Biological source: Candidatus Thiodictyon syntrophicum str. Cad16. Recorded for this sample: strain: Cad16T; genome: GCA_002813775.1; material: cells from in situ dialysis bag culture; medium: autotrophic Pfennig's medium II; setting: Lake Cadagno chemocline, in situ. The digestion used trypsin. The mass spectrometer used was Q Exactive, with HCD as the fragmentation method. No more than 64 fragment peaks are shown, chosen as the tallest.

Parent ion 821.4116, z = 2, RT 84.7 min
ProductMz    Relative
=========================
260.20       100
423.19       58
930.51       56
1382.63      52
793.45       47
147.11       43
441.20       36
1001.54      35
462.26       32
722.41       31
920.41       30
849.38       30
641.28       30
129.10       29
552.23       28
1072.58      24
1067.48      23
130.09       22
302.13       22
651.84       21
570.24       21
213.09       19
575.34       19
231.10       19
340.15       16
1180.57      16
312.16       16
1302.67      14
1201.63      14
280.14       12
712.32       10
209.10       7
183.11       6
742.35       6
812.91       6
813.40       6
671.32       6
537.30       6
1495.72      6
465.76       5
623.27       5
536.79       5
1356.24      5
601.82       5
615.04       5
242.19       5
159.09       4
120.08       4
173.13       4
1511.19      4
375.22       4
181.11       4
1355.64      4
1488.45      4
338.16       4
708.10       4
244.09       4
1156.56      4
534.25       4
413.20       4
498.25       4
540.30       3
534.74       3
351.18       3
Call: (pyro)-QEVTEAAHAFISDLK (confident, 99%)
PTMs: cyclisation to pyroglutamate on the N-terminus | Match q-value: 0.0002 | Neutral mass: 1640.809 Da | Order not shown by the fragments: Q1-V3
Interpreted peaks:
Imm-F: 120.08
y1-H2O: 129.10
y1-NH3: 130.09
y1: 147.11
internal AH-CO: 181.11
internal AH: 209.10
a2: 213.09
internal TE: 231.10
y2-H2O: 242.19
y2: 260.20
internal AAH: 280.14
internal TEA: 302.13
a3: 312.16
b3: 340.15
internal AAHA: 351.18
y3: 375.22
a4: 413.20
b4-H2O: 423.19
b4: 441.20
y4: 462.26
y8(2+): 465.76
y10(2+): 536.79
y10(2+) M+1: 537.30
b5-H2O: 552.23
b5: 570.24
y5: 575.34
b6-H2O: 623.27
b6: 641.28
y12(2+): 651.84
b7: 712.32
y6: 722.41
y7: 793.45
b8: 849.38
b9: 920.41
y8: 930.51
y9: 1001.54
b10: 1067.48
y10: 1072.58
b11: 1180.57
y11: 1201.63
y12: 1302.67
b13: 1382.63
b14: 1495.72